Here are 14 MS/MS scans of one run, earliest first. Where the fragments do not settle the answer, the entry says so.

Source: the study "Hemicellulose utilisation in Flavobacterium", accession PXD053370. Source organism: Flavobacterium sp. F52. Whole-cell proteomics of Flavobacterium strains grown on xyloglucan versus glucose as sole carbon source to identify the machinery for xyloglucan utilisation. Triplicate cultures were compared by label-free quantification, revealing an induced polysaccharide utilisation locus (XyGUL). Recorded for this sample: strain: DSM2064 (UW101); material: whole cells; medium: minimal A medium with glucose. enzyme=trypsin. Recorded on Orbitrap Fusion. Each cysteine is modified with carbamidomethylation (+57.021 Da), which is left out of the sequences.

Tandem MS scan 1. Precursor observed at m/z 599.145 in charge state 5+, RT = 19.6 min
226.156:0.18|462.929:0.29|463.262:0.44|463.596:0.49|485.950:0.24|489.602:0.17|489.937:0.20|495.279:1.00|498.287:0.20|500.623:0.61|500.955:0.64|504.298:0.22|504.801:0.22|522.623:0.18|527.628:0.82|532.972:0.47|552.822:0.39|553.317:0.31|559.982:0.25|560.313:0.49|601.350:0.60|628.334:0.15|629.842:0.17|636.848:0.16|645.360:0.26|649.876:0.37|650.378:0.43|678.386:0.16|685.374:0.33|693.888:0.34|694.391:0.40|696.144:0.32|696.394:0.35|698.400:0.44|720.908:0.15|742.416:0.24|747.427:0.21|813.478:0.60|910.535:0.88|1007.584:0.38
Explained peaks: 910.535 [y8], 500.955 [b13^3 13C], 500.623 [b13^3], 813.478 [y7], 601.350 [y11^2], 532.972 [b14^3], 698.400 [y13^2], 650.378 [y12^2 13C], 552.822 [y10^2], 1007.584 [y9], 649.876 [y12^2], 504.298 [y9^2], 504.801 [y9^2 13C], 498.287 [y14^3]
Top hit: LPPKPKEEIKPNQPPPPPPPPKVDQVK
Probability: 90%
Close rivals: n/a
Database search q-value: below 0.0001; Neutral mass: 2990.689 Da

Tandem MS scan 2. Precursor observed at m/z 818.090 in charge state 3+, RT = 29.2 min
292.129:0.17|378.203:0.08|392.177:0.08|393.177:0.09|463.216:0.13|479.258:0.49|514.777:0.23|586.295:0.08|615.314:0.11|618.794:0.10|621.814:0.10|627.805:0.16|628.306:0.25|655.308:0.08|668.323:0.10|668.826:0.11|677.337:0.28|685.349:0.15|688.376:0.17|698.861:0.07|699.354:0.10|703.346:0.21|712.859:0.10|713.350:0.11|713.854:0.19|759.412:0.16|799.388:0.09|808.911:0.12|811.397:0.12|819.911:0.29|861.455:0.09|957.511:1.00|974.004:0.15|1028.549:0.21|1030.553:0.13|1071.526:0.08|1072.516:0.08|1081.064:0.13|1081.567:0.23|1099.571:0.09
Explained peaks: 957.511 [y9], 479.258 [y9^2], 677.337 [b12^2], 1081.567 [y11-H2O], 514.777 [y10^2], 1028.549 [y10], 688.376 [y6], 292.129 [b2], 759.412 [y7], 627.805 [b11^2], 974.004 [y19^2], 1030.553 [y20^2], 1081.064 [y21^2], 668.826 [b12-NH3^2], 668.323 [b12-H2O^2], 712.859 [b13^2], 618.794 [b11-H2O^2], 393.177 [b3], 1099.571 [y11], 378.203 [int TIY]
Top hit: YQTIYAKEEGAVAAPTAGLHFSK
Probability: 90%
Close rivals: n/a
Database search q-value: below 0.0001; Neutral mass: 2451.248 Da

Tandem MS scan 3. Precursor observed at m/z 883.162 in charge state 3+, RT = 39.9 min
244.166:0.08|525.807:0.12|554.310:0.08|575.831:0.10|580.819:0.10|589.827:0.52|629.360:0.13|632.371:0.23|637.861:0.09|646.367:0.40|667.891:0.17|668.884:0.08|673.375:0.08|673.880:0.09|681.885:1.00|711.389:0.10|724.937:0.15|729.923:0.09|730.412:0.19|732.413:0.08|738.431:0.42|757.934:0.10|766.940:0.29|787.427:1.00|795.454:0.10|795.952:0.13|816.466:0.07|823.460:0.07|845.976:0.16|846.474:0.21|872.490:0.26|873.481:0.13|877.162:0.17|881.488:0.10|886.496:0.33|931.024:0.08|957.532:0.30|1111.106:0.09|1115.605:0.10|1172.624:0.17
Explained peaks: 787.427 [y8], 681.885 [b13^2], 589.827 [b11^2], 738.431 [b14^2], 646.367 [b12^2], 886.496 [y9], 957.532 [y10], 766.940 [b15^2], 872.490 [b18-H2O^2], 846.474 [b17^2 13C], 730.412 [y7], 1172.624 [y13], 877.162 [precursor-H2O^3], 845.976 [b17^2], 795.952 [b16^2 13C], 629.360 [y6], 757.934 [b15-H2O^2], 580.819 [b11-H2O^2], 1115.605 [y12], 795.454 [b16^2], 881.488 [b18^2], 1111.106 [y23^2], 673.880 [b13-NH3^2 13C], 729.923 [b14-NH3^2], 637.861 [b12-NH3^2], 931.024 [b19^2], 673.375 [b13-NH3^2], 244.166 [y2]
Top hit: ALKNTLAHLSEIALGGTAVGTGLNTPK
Probability: 99%
Close rivals: n/a
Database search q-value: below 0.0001; Protein: Fumarate hydratase class II (fumC, A0A444W4V6); Neutral mass: 2646.464 Da

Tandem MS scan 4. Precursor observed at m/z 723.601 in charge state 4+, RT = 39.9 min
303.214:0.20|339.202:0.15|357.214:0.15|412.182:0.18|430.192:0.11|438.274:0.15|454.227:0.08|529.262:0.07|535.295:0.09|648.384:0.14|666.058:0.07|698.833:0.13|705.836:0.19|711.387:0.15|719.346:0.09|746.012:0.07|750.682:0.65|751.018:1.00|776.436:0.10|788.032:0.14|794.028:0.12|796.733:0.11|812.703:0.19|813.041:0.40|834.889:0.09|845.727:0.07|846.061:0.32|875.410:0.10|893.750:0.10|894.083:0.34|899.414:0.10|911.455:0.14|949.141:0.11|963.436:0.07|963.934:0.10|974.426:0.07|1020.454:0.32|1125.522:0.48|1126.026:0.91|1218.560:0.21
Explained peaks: 751.018 [y18^3 13C], 1126.026 [y18^2 13C], 750.682 [y18^3], 1125.522 [y18^2], 813.041 [y20^3 13C], 1020.454 [y16^2], 1218.560 [y20^2], 303.214 [y2], 705.836 [y11^2], 812.703 [y20^3], 339.202 [b4-H2O], 357.214 [b4], 711.387 [y6], 438.274 [b5-H2O], 698.833 [y24^4], 963.934 [y15^2 13C], 893.750 [y23^3], 719.346 [precursor-NH3^4], 454.227 [int EPIN], 845.727 [y21^3], 963.436 [y15^2]
Top hit: VIGSVGEPINEEAWHWFNDHVGDKR
Probability: 90%
Close rivals: n/a
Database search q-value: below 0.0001; Neutral mass: 2890.375 Da

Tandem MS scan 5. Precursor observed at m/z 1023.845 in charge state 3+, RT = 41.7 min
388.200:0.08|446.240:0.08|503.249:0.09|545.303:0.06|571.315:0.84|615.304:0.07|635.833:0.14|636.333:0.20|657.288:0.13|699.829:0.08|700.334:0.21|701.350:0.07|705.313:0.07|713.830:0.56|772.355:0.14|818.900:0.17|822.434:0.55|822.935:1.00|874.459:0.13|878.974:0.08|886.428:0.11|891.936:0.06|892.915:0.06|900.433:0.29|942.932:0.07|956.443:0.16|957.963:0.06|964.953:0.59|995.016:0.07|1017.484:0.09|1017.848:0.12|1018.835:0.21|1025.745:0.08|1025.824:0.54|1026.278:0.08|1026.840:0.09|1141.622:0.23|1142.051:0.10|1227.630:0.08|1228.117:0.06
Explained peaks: 822.935 [y15^2 13C], 571.315 [y11^2], 964.953 [b16^2], 713.830 [b12^2], 822.434 [y15^2], 900.433 [b15^2], 1141.622 [y11], 636.333 [y12^2 13C], 818.900 [b14^2], 956.443 [b16-NH3^2], 635.833 [y12^2], 772.355 [b6], 874.459 [y8], 657.288 [b11^2], 1017.848 [precursor-H2O^3], 1142.051 [b20^2], 503.249 [int PIYE], 878.974 [y16^2], 446.240 [y4], 705.313 [b12-NH3^2], 545.303 [y5]
Top hit: IKDWNDPNTDNIPIYEPGLSEIVAEAR
Probability: 90%
Close rivals: n/a
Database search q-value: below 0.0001; Neutral mass: 3068.513 Da

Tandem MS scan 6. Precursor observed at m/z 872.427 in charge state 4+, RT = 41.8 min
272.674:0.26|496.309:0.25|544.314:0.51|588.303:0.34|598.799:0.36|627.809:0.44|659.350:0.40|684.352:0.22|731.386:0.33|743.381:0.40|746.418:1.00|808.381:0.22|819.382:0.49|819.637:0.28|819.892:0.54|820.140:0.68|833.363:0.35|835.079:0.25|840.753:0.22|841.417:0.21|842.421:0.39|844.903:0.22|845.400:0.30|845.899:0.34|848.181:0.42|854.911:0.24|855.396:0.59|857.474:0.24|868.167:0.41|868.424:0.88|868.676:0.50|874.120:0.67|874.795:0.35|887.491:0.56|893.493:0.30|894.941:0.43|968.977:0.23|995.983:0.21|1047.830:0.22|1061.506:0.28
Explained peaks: 868.424 [precursor-NH3^4 13C], 855.396 [b7], 544.314 [y5], 868.676 [precursor-NH3^4 13C2], 868.167 [precursor-NH3^4], 659.350 [y6], 842.421 [b23^3], 598.799 [b10^2], 845.899 [y16^2 13C2], 845.400 [y16^2 13C], 844.903 [y16^2], 841.417 [b15-H2O^2]
Top hit: VIHDNFEIVEGLMTTVHATTSTQMTADGPSRK
Probability: 60%
Close rivals: something else (40%)
Neutral mass: 3485.679 Da

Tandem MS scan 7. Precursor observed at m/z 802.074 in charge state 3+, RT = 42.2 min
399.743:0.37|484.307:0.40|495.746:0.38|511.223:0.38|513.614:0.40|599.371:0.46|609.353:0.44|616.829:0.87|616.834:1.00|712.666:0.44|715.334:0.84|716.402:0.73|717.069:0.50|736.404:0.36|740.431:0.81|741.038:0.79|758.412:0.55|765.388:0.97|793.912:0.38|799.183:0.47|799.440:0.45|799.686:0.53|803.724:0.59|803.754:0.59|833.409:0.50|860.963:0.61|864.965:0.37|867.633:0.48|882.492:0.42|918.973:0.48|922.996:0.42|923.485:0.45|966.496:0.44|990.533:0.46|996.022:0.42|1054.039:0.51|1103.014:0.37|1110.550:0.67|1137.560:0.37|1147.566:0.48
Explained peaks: 616.829 [y12^2], 1110.550 [y21^2], 758.412 [y15^2], 833.409 [y8], 799.440 [y16-NH3^2], 996.022 [y19^2], 864.965 [y17^2], 1137.560 [y22-NH3^2]
Top hit: LANDFDNVVAIKEAAGDMAQALK
Probability: 90%
Close rivals: n/a
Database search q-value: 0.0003; Neutral mass: 2403.200 Da

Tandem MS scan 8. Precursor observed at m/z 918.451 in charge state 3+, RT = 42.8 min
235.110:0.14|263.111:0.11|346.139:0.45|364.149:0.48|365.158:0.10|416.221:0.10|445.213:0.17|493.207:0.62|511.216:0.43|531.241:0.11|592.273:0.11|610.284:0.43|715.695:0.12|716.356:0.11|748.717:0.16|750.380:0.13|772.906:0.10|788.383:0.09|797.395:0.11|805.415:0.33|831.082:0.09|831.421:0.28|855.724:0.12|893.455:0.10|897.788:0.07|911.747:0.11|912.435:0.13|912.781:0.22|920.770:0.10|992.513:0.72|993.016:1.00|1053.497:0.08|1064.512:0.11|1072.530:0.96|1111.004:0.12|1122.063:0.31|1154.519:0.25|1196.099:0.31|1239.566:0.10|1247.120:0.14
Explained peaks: 993.016 [y17^2 13C], 1072.530 [y18^2], 992.513 [y17^2], 493.207 [b4-H2O], 364.149 [b3], 346.139 [b3-H2O], 610.284 [b5], 511.216 [b4], 805.415 [y6], 1122.063 [y19^2], 235.110 [a2], 912.435 [precursor-H2O^3], 797.395 [y20^3], 592.273 [b5-H2O], 831.082 [y21^3], 788.383 [y6-NH3]
Top hit: DFTFVCPTELHAFQAALPEFEKR
Probability: 90%
Close rivals: n/a
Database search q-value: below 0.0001; Neutral mass: 2752.331 Da

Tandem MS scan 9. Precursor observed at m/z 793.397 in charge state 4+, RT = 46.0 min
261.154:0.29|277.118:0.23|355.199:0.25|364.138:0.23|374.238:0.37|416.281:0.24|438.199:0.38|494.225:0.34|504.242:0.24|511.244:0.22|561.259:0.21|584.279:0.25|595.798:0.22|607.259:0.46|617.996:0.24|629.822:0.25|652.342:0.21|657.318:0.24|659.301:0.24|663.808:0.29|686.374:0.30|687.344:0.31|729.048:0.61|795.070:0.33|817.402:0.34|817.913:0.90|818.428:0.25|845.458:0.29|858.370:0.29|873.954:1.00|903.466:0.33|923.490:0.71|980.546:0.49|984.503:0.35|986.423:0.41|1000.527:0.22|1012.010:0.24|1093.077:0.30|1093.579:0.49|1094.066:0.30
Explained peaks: 873.954 [y15^2], 923.490 [y16^2], 729.048 [y19^3], 1093.579 [y19^2 13C], 986.423 [b9], 817.402 [y14^2], 687.344 [y12^2], 1093.077 [y19^2], 858.370 [b8], 355.199 [int PEK], 629.822 [y11^2], 504.242 [int IFNE]
Top hit: MPEKGDAEQPELVIFIDEAHLIFNEASK
Probability: 90%
Close rivals: n/a
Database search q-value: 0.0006; Protein: Putative ATPase (NU08_1500, A0A444W0E2); Neutral mass: 3169.559 Da

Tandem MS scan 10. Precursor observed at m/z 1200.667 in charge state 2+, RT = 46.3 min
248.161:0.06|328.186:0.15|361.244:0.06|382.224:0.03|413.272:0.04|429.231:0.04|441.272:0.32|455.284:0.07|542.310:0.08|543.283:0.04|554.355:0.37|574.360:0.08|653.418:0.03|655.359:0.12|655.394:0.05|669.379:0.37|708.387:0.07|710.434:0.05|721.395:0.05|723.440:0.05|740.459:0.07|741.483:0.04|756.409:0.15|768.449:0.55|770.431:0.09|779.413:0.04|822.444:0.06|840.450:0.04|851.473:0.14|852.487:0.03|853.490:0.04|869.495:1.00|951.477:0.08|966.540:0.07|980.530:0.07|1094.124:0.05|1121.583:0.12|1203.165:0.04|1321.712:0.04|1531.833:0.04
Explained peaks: 869.495 [b8], 768.449 [b7], 554.355 [b5], 669.379 [b6], 441.272 [b4], 328.186 [b3], 851.473 [b8-H2O], 1121.583 [y11], 951.477 [y9], 574.360 [y6], 740.459 [a7], 966.540 [b9], 980.530 [y19^2], 455.284 [int LLLD], 361.244 [y3], 822.444 [y8], 248.161 [y2], 721.395 [y7], 1531.833 [y15], 413.272 [a4], 1321.712 [y13], 429.231 [int LDVT]
Top hit: DVLLLDVTPLSLGIETM(+15.99)GGVLTK
Probability: 99%
Close rivals: n/a
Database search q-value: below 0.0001; Protein: Chaperone protein DnaK (dnaK, A0AAC9CWC2); Neutral mass: 2399.319 Da

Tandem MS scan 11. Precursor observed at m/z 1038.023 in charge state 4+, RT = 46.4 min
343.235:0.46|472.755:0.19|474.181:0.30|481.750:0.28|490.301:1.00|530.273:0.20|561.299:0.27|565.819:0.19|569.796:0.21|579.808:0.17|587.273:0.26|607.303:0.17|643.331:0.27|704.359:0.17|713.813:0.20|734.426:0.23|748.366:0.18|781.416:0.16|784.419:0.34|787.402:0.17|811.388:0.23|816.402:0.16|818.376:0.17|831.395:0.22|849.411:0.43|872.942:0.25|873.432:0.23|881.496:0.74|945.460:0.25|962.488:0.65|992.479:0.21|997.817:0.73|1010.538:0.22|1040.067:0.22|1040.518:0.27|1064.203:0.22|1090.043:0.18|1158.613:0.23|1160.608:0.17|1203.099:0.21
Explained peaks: 490.301 [y4], 881.496 [y7], 997.817 [y27^3], 962.488 [b10], 343.235 [y3], 849.411 [b9], 474.181 [int PMMN], 643.331 [y10^2], 945.460 [b10-NH3], 734.426 [y6], 1158.613 [b12], 831.395 [b9-H2O], 1010.538 [y8], 569.796 [y9^2], 1203.099 [y22^2], 748.366 [b8]
Top hit: YVGGVSANTLPVPMMNIINGGSHSDAPIAFQEFMIFPVK
Probability: 90%
Close rivals: n/a
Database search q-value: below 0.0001; Protein: Enolase (eno, A0A1G5J9T9); Neutral mass: 4148.063 Da

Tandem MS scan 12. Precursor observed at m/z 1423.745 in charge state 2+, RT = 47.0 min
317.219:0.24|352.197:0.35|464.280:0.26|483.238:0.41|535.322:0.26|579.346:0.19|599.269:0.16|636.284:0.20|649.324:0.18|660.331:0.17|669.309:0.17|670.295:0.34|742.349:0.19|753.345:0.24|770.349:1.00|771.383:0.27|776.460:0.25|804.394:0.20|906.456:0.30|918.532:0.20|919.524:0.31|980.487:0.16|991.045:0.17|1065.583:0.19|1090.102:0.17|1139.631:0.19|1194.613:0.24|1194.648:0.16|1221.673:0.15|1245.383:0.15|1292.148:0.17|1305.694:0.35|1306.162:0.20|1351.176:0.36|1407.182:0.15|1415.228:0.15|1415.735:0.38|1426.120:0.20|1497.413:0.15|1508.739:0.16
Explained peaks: 770.349 [b7], 483.238 [b4], 1415.735 [precursor-NH3^2 13C], 352.197 [b3], 464.280 [y4], 535.322 [y5], 776.460 [y7], 317.219 [y3], 1194.613 [b11], 918.532 [y9], 742.349 [a7], 669.309 [b6], 980.487 [b9], 1508.739 [b14], 1415.228 [precursor-NH3^2]
Top hit: THLMDATPLTLGQEISGYAAQLAFGLK
Probability: 90%
Close rivals: n/a
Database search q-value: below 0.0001; Protein: Fumarate hydratase class II (fumC, A0ABY0LU02); Neutral mass: 2845.475 Da

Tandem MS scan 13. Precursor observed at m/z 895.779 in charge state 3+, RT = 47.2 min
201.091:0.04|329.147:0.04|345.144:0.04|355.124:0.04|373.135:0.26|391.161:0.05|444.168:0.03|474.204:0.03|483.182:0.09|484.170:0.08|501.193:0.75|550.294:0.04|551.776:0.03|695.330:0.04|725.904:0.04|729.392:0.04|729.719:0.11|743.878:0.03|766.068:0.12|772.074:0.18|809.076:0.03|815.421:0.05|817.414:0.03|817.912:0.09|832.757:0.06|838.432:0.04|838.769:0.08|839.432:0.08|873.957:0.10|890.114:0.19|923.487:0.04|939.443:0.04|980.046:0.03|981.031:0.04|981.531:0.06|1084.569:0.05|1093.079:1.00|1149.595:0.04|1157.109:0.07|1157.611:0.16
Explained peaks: 1093.079 [y19^2], 501.193 [b5], 373.135 [b4], 890.114 [precursor-NH3^3], 1157.611 [y20^2 13C], 873.957 [y15^2], 483.182 [b5-H2O], 484.170 [b5-NH3], 838.769 [y22^3 13C], 1157.109 [y20^2], 1084.569 [y19-NH3^2], 391.161 [int FNE], 695.330 [y6], 838.432 [y22^3], 355.124 [b4-H2O], 329.147 [int AEQ], 923.487 [y16^2], 939.443 [b9], 743.878 [y13^2], 817.414 [y14^2]
Top hit: GDAEQPELVIFIDEAHLIFNEASK
Probability: 90%
Close rivals: n/a
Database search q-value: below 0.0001; Protein: Putative ATPase (NU08_1500, A0A444W0E2); Neutral mass: 2684.315 Da

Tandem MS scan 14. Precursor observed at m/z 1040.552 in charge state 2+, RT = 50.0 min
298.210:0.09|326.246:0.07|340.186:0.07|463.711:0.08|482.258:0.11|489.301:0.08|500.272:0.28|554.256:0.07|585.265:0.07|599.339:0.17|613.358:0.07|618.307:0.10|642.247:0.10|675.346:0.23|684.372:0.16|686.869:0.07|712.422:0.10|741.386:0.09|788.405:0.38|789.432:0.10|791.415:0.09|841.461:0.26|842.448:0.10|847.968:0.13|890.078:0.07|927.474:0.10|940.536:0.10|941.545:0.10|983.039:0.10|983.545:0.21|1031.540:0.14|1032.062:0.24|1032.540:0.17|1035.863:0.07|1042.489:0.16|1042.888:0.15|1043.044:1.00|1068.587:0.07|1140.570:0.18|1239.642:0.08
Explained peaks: 500.272 [b5], 841.461 [b8], 675.346 [y6], 983.545 [y18^2 13C], 1140.570 [y10], 599.339 [b6], 1031.540 [precursor-H2O^2], 482.258 [b5-H2O], 983.039 [y18^2], 941.545 [b9 13C], 712.422 [b7], 940.536 [b9], 741.386 [y13^2], 1239.642 [y11], 1068.587 [b10]
Top hit: DGTILVLEVQSHIGENTVR
Probability: 45%
Close rivals: DGTLLVLEVQSHIGENTVR (45%)
These differ only by I and L, which have the same mass.
Neutral mass: 2079.089 Da